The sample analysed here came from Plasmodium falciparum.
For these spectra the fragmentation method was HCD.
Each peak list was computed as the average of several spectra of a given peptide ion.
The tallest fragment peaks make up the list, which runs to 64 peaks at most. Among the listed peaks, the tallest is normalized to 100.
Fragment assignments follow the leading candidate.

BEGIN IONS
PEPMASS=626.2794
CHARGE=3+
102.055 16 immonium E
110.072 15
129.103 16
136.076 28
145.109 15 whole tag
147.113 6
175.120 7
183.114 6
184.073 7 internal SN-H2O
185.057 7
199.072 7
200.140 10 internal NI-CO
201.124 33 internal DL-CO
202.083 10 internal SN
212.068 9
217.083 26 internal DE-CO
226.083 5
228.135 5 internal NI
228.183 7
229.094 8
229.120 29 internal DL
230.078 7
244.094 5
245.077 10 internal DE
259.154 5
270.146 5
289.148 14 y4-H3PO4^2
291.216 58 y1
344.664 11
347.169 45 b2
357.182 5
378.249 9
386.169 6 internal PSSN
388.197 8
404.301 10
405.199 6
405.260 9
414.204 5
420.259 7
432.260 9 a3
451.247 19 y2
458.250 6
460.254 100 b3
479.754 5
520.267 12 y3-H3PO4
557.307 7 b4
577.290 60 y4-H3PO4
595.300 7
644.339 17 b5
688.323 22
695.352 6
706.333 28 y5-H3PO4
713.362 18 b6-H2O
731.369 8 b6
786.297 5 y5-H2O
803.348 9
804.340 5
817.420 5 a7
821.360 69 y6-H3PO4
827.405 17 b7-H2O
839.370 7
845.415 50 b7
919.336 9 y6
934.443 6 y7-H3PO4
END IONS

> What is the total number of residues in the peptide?
A total of 14 residues.

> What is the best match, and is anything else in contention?
(itraq4)-SDLPSSNIDEGS(ph)C(cam)K(itraq4)
Confidence: almost certain, 99%
Lower-ranked matches: none in contention

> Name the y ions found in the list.
y1, y2 and y6.

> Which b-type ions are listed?
b2, b3, b4, b5, b6 and b7.